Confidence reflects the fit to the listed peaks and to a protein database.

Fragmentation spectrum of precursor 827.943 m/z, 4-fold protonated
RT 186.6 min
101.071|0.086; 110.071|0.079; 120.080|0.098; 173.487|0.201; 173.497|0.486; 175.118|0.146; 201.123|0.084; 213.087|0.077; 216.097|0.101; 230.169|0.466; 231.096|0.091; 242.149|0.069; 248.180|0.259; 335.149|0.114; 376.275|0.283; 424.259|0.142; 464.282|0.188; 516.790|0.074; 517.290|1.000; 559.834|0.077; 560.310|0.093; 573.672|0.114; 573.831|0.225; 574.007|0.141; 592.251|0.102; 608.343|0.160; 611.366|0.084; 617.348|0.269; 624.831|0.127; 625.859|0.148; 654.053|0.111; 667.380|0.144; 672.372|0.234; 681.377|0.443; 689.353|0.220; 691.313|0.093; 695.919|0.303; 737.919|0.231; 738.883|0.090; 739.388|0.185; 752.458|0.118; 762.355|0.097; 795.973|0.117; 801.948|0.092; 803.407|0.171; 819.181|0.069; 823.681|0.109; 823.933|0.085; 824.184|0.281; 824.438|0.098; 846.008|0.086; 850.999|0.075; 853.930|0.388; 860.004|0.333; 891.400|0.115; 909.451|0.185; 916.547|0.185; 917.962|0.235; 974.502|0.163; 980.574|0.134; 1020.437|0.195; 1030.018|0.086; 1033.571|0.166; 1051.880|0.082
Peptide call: [TMT6plex]-K[TMT6plex]K[TMT6plex]MEADLSQLQTEVEEAVQEC[Carbamidomethyl]R
Assignment confidence: almost certain
Mods: a TMT 6/10/11-plex tag on the N-terminus, a TMT 6/10/11-plex tag on K1, a TMT 6/10/11-plex tag on K2 and carbamidomethylation on C21
Molecular formula: C131[13C]12H241N34[15N]3O47S2
Monoisotopic mass: 3307.7361 Da
Neutral mass: 3307.743 Da
Peak assignments:
175.118 → y1
335.149 → y2
592.251 → y4
691.313 → y5
762.355 → y6
891.400 → y7
1020.437 → y8
695.919 → b6(2+)
464.282 → b6(3+)
752.458 → b7(2+)
795.973 → b8(2+)
860.004 → b9(2+)
573.672 → b9(3+)
916.547 → b10(2+)
611.366 → b10(3+)
980.574 → b11(2+)
654.053 → b11(3+)
850.999 → b9-18(2+)
823.681 → precursor-17(4+)
101.071 → immonium Q
230.169 → tag ion
574.007 → b9(3+)+i
823.933 → precursor-17(4+)+i
824.184 → precursor-17(4+)+2i
824.438 → precursor-17(4+)+3i

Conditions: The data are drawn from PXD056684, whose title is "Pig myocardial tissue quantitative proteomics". The sample was obtained from Sus scrofa domesticus. The sample: strain: Large White; material: myocardial tissue. Digest: trypsin. MS2 spectra: HCD, acquired on Orbitrap Fusion.